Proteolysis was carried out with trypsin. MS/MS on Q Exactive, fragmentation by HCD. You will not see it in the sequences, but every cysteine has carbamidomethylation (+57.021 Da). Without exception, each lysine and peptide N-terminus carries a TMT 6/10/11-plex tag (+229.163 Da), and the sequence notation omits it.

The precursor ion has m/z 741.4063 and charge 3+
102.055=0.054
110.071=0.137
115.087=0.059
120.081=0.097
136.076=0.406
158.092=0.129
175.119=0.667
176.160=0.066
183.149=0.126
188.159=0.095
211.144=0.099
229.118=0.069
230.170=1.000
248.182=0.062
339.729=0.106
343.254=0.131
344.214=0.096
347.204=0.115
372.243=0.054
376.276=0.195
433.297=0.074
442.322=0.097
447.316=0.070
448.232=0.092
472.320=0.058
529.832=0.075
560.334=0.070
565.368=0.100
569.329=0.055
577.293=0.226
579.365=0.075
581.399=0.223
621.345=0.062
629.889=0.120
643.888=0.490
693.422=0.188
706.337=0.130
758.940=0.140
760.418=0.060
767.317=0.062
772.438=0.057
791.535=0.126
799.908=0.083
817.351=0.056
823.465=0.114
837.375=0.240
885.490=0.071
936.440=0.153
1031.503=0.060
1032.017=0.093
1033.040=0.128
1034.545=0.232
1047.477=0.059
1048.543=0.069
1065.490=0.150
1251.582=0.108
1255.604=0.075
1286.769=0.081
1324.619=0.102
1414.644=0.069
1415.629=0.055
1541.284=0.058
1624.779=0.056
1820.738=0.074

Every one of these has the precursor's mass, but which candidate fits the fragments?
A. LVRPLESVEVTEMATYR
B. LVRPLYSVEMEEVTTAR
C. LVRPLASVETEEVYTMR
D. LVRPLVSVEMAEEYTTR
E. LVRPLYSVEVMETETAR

The peptide is LVRPLYSVEVMETETAR (E).

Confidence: confident, 99%
What each peak is: E immonium = 102.055, Y immonium = 136.076, y1-NH3 = 158.092, y1 = 175.119, int PL-CO = 183.149, int PL = 211.144, int VE = 229.118, cleaved tag = 230.170, b4-NH3^2 = 339.729, b1 = 343.254, y3 = 347.204, b2 = 442.322, b7^2 = 529.832, y5 = 577.293, b8^2 = 579.365, b3-NH3 = 581.399, b9^2 = 643.888, b10^2 = 693.422, y6 = 706.337, b11^2 = 758.940, b5-NH3 = 791.535, b12^2 = 823.465, y7 = 837.375, y8 = 936.440, y9-H2O = 1047.477, y9 = 1065.490, y11 = 1251.582, b9 = 1286.769, y12 = 1414.644, y12 13C = 1415.629, y14 = 1624.779